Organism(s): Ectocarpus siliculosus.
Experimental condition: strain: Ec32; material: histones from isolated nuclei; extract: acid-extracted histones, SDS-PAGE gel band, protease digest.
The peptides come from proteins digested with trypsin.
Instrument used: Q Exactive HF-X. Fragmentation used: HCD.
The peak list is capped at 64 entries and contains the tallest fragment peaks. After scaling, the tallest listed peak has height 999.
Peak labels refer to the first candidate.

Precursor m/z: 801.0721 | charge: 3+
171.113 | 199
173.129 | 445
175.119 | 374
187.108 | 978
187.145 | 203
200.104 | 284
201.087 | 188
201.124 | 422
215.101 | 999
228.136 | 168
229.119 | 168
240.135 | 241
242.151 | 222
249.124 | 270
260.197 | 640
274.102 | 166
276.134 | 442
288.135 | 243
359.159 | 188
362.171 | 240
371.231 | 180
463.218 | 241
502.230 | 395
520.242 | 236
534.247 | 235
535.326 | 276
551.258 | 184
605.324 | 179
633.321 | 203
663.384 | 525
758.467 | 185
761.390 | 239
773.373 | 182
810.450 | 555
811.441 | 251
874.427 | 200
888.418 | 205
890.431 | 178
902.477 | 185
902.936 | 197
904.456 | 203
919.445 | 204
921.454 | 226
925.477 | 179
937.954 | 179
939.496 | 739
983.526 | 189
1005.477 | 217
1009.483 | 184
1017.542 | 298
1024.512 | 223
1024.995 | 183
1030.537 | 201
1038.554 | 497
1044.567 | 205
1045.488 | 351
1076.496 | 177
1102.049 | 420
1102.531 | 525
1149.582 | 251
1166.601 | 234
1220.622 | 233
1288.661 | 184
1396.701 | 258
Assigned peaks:
y2: 260.197
y4: 535.326
y6: 663.384
y7: 810.450
y8: 939.496
y9: 1038.554
y10: 1166.601
y12: 1396.701
b2: 215.101
b3: 362.171
b4: 463.218
b5: 520.242
b6: 633.321
b10: 1005.477
y3-NH3: 371.231
y10-NH3: 1149.582
b5-H2O: 502.230
b9-H2O: 888.418
a2: 187.108
a6: 605.324
internal-GI: 171.113
internal-VT-CO: 173.129
internal-VT: 201.124
internal-QV: 228.136
internal-EV: 229.119
internal-FT: 249.124
internal-GSE: 274.102
internal-FQ: 276.134
Suggested sequence: DVFTGIGSEVTEQVEFGAFQKL (prob. 99%)
Modified residues: none
Calculated monoisotopic mass: 2400.1849 Da
Mass error: +4.0 ppm
Share of listed intensity explained: 55%
Protein: Photosystem II CP47 reaction center protein (psbB, D1J718)
Order not fixed by the main ion series: D1-V2, G7-V10, T11-E12, G17-A18, F19-Q20, K21-L22